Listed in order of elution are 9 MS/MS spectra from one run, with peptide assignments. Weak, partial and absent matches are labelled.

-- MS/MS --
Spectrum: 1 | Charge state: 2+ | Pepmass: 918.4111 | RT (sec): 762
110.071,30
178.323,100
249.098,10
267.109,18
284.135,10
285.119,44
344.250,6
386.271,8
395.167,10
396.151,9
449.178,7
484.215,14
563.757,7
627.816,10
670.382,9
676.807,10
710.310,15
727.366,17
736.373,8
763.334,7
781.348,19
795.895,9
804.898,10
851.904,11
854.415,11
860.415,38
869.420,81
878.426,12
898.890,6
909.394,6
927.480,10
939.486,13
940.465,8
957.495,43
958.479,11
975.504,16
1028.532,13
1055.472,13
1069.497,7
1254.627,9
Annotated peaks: 110.071 imm H | 267.109 y2-H2O | 285.119 y2 | 386.271 b1 | 395.167 y3-H2O | 396.151 y3-NH3 | 484.215 y4 | 563.757 b8^2+ | 627.816 b10-H3PO4^2+ | 670.382 b4-H3PO4 | 676.807 b10^2+ | 710.310 y6 | 727.366 b12-H3PO4^2+ | 763.334 y7-H2O | 781.348 y7 | 795.895 b13-H3PO4^2+ | 957.495 b7-H3PO4 | 1028.532 b8-H3PO4 | 1055.472 b7 | 1254.627 b10-H3PO4
Sequence: [+229.1629]-RQSS[+79.9663]TADAPEAQHE (0.50); [+229.1629]-RQS[+79.9663]STADAPEAQHE (0.35); [+229.1629]-RQSST[+79.9663]ADAPEAQHE (0.15)
Positional isomers that this scan does not fully resolve.
Protein: Phosphorylase b kinase regulatory subunit beta (Phkb, Q7TSH2); Residues: 690-703

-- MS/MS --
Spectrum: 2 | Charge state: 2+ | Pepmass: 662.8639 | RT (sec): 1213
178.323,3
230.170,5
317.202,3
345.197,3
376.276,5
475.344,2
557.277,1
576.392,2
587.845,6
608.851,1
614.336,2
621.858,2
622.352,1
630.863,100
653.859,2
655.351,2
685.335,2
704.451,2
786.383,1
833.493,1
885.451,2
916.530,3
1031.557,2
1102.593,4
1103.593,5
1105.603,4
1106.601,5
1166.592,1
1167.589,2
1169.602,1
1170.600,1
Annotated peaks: 230.170 tag ion | 317.202 a1 | 345.197 b1 | 376.276 y1 | 475.344 y2 | 557.277 b3-CH4SO | 576.392 y3 | 630.863 prec-CH4SO^2+ | 653.859 prec-H2O^2+ | 685.335 b4-CH4SO | 704.451 y4 | 786.383 b5-CH4SO | 833.493 y5 | 885.451 b6-CH4SO | 916.530 y6-CH4SO
Sequence: [+229.1629]-N[+0.9840]M[+15.9949]EQTVK[+229.1629] (0.90)
Stretches of unproven order: none

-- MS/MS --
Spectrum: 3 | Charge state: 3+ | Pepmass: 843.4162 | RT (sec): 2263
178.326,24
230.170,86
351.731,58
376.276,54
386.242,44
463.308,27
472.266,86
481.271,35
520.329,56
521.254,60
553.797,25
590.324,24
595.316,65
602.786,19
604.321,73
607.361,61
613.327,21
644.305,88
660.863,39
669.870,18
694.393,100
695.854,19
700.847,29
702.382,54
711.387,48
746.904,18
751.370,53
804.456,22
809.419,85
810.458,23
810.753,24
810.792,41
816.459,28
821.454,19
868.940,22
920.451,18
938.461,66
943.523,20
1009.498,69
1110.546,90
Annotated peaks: 230.170 tag ion | 351.731 b2^2+ | 376.276 y1 | 386.242 b3-H3PO4^2+ | 463.308 y2 | 472.266 b5-H3PO4^2+ | 520.329 y3 | 521.254 b5^2+ | 553.797 b6-H3PO4^2+ | 602.786 b6^2+ | 604.321 b7-H3PO4^2+ | 607.361 y4 | 644.305 b7-H2O^2+ | 660.863 b8-H3PO4^2+ | 694.393 y5 | 700.847 b8-H2O^2+ | 711.387 b9-H3PO4^2+ | 746.904 b10-H3PO4^2+ | 751.370 b9-H2O^2+ | 920.451 y7-NH3 | 943.523 b5-H3PO4
Sequence: [+229.1629]-K[+229.1629]DS[+79.9663]GDYTITAENSSGSK[+229.1629] with an M+1 precursor (0.90)
Protein: Titin (Ttn, A2ASS6); Residues: 21150-21166; Stretches of unproven order: K1-D2, S3-D5, T7-N12

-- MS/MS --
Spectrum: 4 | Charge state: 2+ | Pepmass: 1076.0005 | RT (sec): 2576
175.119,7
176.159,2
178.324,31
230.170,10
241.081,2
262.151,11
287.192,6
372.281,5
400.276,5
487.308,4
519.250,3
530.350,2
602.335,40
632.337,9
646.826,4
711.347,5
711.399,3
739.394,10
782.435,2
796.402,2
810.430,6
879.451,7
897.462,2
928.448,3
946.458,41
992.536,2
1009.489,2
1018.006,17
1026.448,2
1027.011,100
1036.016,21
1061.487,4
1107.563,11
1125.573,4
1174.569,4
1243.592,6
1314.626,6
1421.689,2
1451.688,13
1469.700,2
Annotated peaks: 175.119 y1 | 230.170 tag ion | 287.192 b1 | 372.281 a2 | 400.276 b2 | 487.308 b3 | 602.335 b4 | 646.826 b11-H2O^2+ | 711.347 b12-H2O^2+ | 711.399 a5 | 739.394 b5 | 782.435 a6 | 796.402 b14-H2O^2+ | 810.430 b6 | 879.451 b7-H2O | 897.462 b7 | 928.448 y9-H3PO4 | 992.536 b8-H2O | 1027.011 prec-H3PO4^2+ | 1107.563 b9-H2O | 1125.573 b9 | 1243.592 y12-H3PO4 | 1314.626 y13-H3PO4 | 1421.689 b12-H2O | 1451.688 y14-H3PO4
Sequence: [+229.1629]-GLSDHASLDGQELGAQ[+0.9840]S[+79.9663]R (0.70); [+229.1629]-GLSDHASLDGQ[+0.9840]ELGAQS[+79.9663]R (0.20)

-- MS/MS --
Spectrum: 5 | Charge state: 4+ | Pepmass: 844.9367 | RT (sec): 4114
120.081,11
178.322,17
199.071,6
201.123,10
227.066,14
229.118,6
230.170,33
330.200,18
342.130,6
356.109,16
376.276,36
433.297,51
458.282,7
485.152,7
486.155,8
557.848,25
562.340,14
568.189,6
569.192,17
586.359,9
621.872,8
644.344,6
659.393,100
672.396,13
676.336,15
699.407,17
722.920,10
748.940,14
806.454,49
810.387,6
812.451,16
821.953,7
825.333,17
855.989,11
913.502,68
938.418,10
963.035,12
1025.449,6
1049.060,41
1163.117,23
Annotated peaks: 201.123 internal EV-CO | 229.118 internal EV | 230.170 tag ion | 330.200 y4^2+ | 376.276 y1 | 433.297 y2 | 458.282 b2 | 557.848 b6^2+ | 562.340 y3 | 586.359 b7^2+ | 644.344 b4 | 659.393 y4 | 699.407 b9^2+ | 748.940 b10^2+ | 806.454 b11^2+ | 855.989 b12^2+ | 913.502 b13^2+ | 963.035 b14^2+ | 1049.060 b16^2+ | 1163.117 b18^2+
Sequence: [+229.1629]-VEGELK[+229.1629]GPEVDVDVGDIDIEC[+45.9877]PEGK[+229.1629] with an M+2 precursor (0.99)
Protein: AHNAK nucleoprotein (Ahnak, E9Q616); Residues: 1723-1747; Stretches of unproven order: V1-E2, G3-E4, L5-K6, P8-E9, G15-D16, I17-D18, I19-C21

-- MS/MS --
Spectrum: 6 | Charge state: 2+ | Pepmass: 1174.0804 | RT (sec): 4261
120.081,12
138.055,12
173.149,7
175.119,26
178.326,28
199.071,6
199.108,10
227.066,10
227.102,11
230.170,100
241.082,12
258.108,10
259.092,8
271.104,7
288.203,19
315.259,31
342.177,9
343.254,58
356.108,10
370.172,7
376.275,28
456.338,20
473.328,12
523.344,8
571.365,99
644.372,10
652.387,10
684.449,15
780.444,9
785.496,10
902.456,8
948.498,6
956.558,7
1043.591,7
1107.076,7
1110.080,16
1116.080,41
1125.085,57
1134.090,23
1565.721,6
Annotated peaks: 120.081 imm F | 175.119 y1 | 230.170 tag ion | 241.082 internal EE-H2O | 258.108 internal QE | 259.092 internal EE | 288.203 y2 | 315.259 a1 | 343.254 b1 | 456.338 b2 | 571.365 b3 | 644.372 y5 | 684.449 b4 | 785.496 b5 | 902.456 y7 | 956.558 b8 | 1043.591 b9
Sequence: [+229.1629]-IIDITGGGSFSS[+79.9663]EEVQELR with an M+1 precursor (0.55); [+229.1629]-IIDITGGGSFS[+79.9663]SEEVQELR with an M+1 precursor (0.40)
Positional isomers that this scan does not fully resolve.
Protein: Phosphorylase b kinase gamma catalytic chain, skeletal muscle/heart isoform (Phkg1, P07934); Residues: 50-68

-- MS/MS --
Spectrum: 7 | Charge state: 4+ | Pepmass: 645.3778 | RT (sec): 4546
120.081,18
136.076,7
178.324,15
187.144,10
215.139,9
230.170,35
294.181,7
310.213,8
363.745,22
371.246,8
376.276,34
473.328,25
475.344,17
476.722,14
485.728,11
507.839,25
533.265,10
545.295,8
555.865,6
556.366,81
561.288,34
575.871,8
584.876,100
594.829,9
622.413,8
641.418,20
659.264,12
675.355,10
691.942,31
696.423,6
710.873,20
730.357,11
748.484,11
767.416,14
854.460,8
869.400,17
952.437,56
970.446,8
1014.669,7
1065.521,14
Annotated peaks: 120.081 imm F | 187.144 internal IT-CO | 215.139 internal IT | 230.170 tag ion | 371.246 y6^3+ | 376.276 y1 | 473.328 y2 | 507.839 y5^2+ | 556.366 y6^2+ | 561.288 b3-H2O | 575.871 y7-H2O^2+ | 584.876 y7^2+ | 641.418 y8^2+ | 691.942 y9^2+ | 748.484 y10^2+ | 952.437 b6-H2O | 970.446 b6 | 1014.669 y5 | 1065.521 b7-H2O
Sequence: [+229.1629]-N[+0.9840]SFPIT[+79.9663]IITLGPPSK[+229.1629]PK[+229.1629] (0.80); [+229.1629]-NSFPIT[+79.9663]IITLGPPSK[+229.1629]PK[+229.1629] with an M+1 precursor (0.05)
A deamidated peptide is hard to tell from a heavier isotope of the unmodified one.
Protein: Titin (Ttn, A2ASS6); Residues: 29434-29450

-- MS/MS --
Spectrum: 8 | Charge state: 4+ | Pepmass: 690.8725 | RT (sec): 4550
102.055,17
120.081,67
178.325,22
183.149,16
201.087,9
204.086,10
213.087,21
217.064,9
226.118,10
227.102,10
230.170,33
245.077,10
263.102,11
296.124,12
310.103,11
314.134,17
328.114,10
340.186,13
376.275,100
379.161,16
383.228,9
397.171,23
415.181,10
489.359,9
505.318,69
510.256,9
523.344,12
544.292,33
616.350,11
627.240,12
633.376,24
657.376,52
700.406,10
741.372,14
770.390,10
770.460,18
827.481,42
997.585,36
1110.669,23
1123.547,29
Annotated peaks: 102.055 imm E | 213.087 internal PD | 230.170 tag ion | 296.124 internal PDT-H2O | 314.134 internal PDT | 340.186 internal PIE | 376.275 y1 | 415.181 internal PDTT | 505.318 y2 | 544.292 b3 | 616.350 y3-NH3 | 633.376 y3 | 657.376 b4 | 770.460 b5 | 827.481 b6 | 997.585 b8 | 1110.669 b9
Sequence: [+229.1629]-AENIIGLGLPDTTIPIEC[+45.9877]QEK[+229.1629] with an M+2 precursor (0.90)
Protein: Titin (Ttn, A2ASS6); Residues: 19273-19293; Stretches of unproven order: A1-N3, L7-G8, P10-C18

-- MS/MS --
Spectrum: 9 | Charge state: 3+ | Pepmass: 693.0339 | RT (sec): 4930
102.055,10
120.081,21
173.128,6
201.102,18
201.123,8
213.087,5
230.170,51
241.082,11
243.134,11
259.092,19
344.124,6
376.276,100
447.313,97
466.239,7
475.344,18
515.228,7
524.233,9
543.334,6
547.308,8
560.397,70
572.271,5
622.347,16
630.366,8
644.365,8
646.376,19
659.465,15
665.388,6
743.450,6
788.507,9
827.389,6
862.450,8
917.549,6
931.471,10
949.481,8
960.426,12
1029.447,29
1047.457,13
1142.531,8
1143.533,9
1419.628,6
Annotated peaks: 102.055 imm E | 120.081 imm F | 173.128 internal VT-CO | 201.123 internal VT | 230.170 tag ion | 241.082 internal EQ[+0.9840]-H2O | 243.134 internal LE | 259.092 internal EQ[+0.9840] | 376.276 y1 | 447.313 y2 | 547.308 b3-H3PO4 | 560.397 y3 | 646.376 b4-H3PO4 | 659.465 y4 | 788.507 y5 | 827.389 b5-H2O | 862.450 b6-H3PO4 | 917.549 y6 | 949.481 b7-H3PO4 | 960.426 b6 | 1029.447 b7-H2O | 1047.457 b7 | 1142.531 b8-H2O | 1143.533 b8-H2O isotope
Sequence: [+229.1629]-FTS[+79.9663]VTDSLEQ[+0.9840]VLAK[+229.1629] (0.90)
Protein: Nebulin (Neb, A0A571BF58); Stretches of unproven order: F1-D6

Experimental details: Sample from Mus musculus. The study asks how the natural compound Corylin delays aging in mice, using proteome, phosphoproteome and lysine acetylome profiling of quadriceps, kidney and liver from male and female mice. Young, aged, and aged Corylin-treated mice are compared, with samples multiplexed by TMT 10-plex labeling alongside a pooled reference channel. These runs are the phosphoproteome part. The protein sample was treated with trypsin for digestion. Instrument used: Orbitrap Fusion Lumos.